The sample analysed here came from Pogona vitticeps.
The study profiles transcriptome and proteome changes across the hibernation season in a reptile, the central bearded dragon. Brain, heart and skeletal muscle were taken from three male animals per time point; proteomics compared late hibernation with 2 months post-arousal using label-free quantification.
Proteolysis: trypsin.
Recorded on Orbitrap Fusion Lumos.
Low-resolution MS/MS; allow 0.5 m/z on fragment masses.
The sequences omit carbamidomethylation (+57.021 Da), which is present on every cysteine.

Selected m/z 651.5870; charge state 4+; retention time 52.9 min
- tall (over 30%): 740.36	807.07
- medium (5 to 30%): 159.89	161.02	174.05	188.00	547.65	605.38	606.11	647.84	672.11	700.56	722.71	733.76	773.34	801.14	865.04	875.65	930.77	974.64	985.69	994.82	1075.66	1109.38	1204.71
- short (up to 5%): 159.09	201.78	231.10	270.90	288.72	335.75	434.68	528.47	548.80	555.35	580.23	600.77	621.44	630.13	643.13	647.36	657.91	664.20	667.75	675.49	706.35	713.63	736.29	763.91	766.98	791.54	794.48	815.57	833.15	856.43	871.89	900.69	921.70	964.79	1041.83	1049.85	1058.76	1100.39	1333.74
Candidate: SVTVTQKMEEHEETVAEKLVSTK 99%
Mods: none
Matched intensity: 20%
Bond coverage: 9 of 22
Protein match: Neurofilament medium polypeptide (NEFM, A0A6J0SBA8)
Residues: 897-919
Species: Pogona vitticeps
Precursor neutral mass: 2602.319 Da
Annotation: {"675.49": "y6", "700.56": "b12^2", "815.57": "b14^2", "875.65": "y8 or b8", "900.69": "b16^2", "930.77": "y16^2", "974.64": "y9", "994.82": "y17^2", "1075.66": "y10", "1109.38": "y19^2", "1204.71": "y11", "1333.74": "y12"}